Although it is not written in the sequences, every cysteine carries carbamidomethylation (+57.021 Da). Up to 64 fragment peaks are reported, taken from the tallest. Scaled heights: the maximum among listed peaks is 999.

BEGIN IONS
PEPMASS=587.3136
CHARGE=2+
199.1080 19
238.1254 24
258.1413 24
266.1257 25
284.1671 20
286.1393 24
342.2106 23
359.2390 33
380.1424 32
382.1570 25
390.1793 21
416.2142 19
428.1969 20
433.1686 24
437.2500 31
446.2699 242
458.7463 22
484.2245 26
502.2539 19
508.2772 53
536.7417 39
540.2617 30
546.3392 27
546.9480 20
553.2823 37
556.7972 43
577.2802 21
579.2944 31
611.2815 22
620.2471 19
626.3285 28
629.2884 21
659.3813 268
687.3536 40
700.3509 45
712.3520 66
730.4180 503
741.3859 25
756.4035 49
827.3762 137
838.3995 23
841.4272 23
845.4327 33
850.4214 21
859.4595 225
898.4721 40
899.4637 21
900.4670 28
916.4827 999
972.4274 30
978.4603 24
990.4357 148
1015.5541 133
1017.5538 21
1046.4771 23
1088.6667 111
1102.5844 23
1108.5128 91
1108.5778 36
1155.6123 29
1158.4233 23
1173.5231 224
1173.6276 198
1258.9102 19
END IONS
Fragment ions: 359.2390 = y3 +LAR | 446.2699 = y4 +S | 659.3813 = y6 +NV | 730.4180 = y7 +A | 859.4595 = y8 +E | 916.4827 = y9 +G | 458.7463 = y9²⁺ | 1015.5541 = y10 +V | 508.2772 = y10²⁺ | 258.1413 = b3 +SAV | 629.2884 = b7 | 342.2106 = y3-NH3 | 898.4721 = y9-H2O | 899.4637 = y9-NH3 | 611.2815 = b7-H2O | 286.1393 = internal VGE
Rank 1: SAVGEANVSLAR - very strong
Mods: none | Error: -2.0 ppm | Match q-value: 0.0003 | Residues whose order the peaks leave open: S1-A2, L10-R12

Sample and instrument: Taxon: Mus musculus. The sample: treatment: proximity-dependent biotinylation of Lima1 interactors; extract: anti-biotin antibody enrichment of biotinylated peptides. Digestion protease: trypsin. The spectra were recorded on timsTOF Pro. Fragment m/z values are singly charged equivalents where a charge could be assigned, and as recorded otherwise.